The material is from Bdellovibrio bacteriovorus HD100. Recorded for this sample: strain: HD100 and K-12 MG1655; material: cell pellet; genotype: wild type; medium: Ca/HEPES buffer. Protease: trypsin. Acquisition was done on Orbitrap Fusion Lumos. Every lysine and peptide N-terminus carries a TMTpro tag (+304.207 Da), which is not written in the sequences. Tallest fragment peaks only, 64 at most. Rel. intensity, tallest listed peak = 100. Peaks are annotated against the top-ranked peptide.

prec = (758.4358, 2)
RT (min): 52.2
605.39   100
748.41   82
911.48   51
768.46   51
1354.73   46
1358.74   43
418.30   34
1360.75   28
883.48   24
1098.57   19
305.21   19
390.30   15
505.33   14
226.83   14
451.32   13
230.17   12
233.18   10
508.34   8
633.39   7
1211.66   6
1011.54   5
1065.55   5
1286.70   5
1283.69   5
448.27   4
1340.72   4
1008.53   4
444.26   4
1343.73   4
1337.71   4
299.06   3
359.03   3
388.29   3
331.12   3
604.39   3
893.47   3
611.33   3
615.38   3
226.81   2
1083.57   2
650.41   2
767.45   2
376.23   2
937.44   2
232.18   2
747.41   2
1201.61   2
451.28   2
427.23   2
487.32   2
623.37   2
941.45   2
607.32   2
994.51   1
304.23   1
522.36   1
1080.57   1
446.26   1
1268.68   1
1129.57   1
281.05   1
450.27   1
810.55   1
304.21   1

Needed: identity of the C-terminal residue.
Lysine, i.e. K.

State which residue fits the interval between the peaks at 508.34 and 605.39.
Gap of 97.05 observed, consistent with residue mass 97.05 for proline (P).

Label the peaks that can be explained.
whole tag = 305.21, internal-SQD = 331.12, a1 = 390.30, b1 = 418.30, y1 = 451.32, b2-H2O = 487.32, b2 = 505.33, y2 = 508.34, y3 = 605.39, b3-H2O = 615.38, b3 = 633.39, b4 = 748.41, y4 = 768.46, y5 = 883.48, b5-H2O = 893.47, b5 = 911.48, y6-NH3 = 994.51, b6 = 1008.53, y6 = 1011.54, b7 = 1065.55, y7-H2O = 1080.57, y7 = 1098.57

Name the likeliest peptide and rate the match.
#1 LSQDYPGK (almost certain)

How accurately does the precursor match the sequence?
From the calculated m/z, 758.4368, an error of -1.3 ppm follows.